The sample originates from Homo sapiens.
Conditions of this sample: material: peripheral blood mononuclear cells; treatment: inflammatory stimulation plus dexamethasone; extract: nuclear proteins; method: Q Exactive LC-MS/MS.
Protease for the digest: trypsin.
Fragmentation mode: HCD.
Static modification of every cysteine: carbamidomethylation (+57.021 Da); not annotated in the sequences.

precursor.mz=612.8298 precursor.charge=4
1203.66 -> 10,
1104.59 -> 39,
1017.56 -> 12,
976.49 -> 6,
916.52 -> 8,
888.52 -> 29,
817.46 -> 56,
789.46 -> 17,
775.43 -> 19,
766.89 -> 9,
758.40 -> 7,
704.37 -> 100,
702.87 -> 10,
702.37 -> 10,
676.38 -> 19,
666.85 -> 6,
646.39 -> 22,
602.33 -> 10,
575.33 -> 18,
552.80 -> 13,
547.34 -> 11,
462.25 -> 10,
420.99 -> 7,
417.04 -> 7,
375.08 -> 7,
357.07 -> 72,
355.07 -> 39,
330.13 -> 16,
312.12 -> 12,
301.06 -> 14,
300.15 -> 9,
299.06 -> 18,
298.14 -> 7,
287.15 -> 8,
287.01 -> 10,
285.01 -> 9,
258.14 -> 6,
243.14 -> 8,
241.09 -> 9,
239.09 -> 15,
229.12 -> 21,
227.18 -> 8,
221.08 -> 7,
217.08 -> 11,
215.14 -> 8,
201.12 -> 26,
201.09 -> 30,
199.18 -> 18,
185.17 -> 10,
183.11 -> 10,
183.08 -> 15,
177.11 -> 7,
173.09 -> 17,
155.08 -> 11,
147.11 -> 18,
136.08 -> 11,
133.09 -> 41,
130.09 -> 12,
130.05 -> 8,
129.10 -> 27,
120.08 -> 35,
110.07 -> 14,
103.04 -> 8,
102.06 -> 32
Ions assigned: 147.11 -> y1 +K | 646.39 -> y5 | 775.43 -> y6 +E | 888.52 -> y7 +L | 1017.56 -> y8 +E | 1104.59 -> y9 +S | 552.80 -> y9 2+ | 1203.66 -> y10 +V | 602.33 -> y10 2+ | 666.85 -> y11 2+ +E | 702.37 -> y12 2+ +A | 766.89 -> y13 2+ +E | 462.25 -> b4 | 575.33 -> b5 +I | 704.37 -> b6 +E | 817.46 -> b7 +L | 916.52 -> b8 +V | 129.10 -> y1-H2O | 130.09 -> y1-NH3 | 258.14 -> y2-H2O | 287.15 -> b2-NH3 | 547.34 -> a5 | 676.38 -> a6 | 789.46 -> a7 | 173.09 -> int. EA-CO | 183.08 -> int. EA-H2O | 183.11 -> int. SI-H2O | 201.09 -> int. EA | 201.12 -> int. SI | 215.14 -> int. IE-CO | 217.08 -> int. SE | 229.12 -> int. VE | 243.14 -> int. IE | 300.15 -> int. VEA | 312.12 -> int. EAE-H2O | 330.13 -> int. EAE | 102.06 -> E immonium | 120.08 -> F immonium | 702.87 -> y12 2+ M+1
Interpretation: FRASIELVEAEVSELETRLEK
Conf.: 99%
Mass error: -0.3 ppm; Matched intensity: 67%; Bonds covered: 14 of 20; From protein: Arf-GAP with coiled-coil, ANK repeat and PH domain-containing protein 1 (ACAP1, Q15027); Species: Homo sapiens